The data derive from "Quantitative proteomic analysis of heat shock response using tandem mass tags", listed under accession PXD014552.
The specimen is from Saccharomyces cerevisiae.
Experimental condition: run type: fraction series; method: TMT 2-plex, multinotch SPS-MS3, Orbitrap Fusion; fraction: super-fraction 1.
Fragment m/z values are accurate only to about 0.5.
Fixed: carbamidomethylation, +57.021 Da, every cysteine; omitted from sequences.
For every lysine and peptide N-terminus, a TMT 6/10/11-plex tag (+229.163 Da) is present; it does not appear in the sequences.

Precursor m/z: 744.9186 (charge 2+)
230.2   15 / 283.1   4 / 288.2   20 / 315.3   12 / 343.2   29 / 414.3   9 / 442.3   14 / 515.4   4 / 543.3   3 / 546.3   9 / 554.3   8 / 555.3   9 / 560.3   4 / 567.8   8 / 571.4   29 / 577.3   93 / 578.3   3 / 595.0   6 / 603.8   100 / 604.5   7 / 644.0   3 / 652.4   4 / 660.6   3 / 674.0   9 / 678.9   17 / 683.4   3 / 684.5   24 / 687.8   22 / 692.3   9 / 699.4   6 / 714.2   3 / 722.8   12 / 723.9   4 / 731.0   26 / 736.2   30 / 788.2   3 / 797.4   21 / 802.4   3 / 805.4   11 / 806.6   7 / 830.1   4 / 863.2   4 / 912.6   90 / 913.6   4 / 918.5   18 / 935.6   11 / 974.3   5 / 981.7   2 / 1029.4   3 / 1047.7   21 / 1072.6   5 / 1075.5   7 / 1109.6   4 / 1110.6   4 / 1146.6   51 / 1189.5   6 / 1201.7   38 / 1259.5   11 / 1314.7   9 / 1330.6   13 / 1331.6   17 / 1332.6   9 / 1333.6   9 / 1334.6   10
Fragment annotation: 288.2 is y2 +IR; 577.3 is y4 +CE; 692.3 is y5 +D; 805.4 is y6 +L; 918.5 is y7 +I; 1047.7 is y8 +E; 1146.6 is y9 +V; 343.2 is b1 +L; 442.3 is b2 +V; 571.4 is b3 +E; 684.5 is b4 +I; 912.6 is b6 +LD; 1072.6 is b7 +C; 1201.7 is b8 +E; 1314.7 is b9 +I; 560.3 is y4-NH3; 1029.4 is y8-H2O; 515.4 is y8-H2O^2; 554.3 is b3-NH3; 315.3 is a1; 414.3 is a2; 543.3 is a3; 736.2 is precursor-H2O^2; 578.3 is y4 13C; 913.6 is b6 13C
Top hit: LVEILDCEIR (prob. 99%)
Modifications: only the fixed ones
Precursor mass error: +0.4 ppm
Cleavages seen: 9 of 9
Protein: MICOS complex subunit MIC60 (MIC60, P36112)